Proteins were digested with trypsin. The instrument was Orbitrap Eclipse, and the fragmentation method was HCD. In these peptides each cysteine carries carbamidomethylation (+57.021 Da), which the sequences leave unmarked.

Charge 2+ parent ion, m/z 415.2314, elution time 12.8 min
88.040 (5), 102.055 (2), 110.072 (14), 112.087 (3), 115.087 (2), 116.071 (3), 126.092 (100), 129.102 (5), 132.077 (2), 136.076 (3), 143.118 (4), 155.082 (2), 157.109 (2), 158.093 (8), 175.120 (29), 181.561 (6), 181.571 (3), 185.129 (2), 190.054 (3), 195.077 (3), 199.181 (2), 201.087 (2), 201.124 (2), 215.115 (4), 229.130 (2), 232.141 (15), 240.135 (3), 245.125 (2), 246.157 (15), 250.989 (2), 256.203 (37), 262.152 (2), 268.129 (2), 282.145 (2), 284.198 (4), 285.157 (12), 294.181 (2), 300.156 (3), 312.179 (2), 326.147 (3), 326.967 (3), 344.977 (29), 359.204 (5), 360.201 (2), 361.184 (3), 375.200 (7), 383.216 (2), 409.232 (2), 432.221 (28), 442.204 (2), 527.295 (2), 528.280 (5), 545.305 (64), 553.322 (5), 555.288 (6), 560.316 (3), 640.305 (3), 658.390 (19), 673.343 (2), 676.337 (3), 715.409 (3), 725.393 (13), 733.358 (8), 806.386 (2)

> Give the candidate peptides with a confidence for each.
NK(ac)IAEGR (confident)

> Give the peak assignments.
102.06	imm. E
112.09	imm. R-NH3
126.09	imm. K(ac)-NH3
143.12	imm. K(ac)
157.11	y_1-H2O
158.09	y_1-NH3
175.12	y_1
215.12	y_2-NH3
232.14	y_2
268.13	b_2-NH3
285.16	b_2
361.18	y_3
432.22	y_4
527.30	y_5-H2O
528.28	y_5-NH3
545.31	y_5
715.41	y_6

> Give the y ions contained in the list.
y1, y2, y3, y4, y5 and y6.

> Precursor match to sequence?
With a calculated m/z of 415.2300, the error comes to +3.5 ppm.

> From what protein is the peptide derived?
Putative protease AXL1 (AXL1, P40851), residues 1028 to 1034.

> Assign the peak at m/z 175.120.
Peak m/z 175.120 -> y_1: the last residue (R), charge 1+.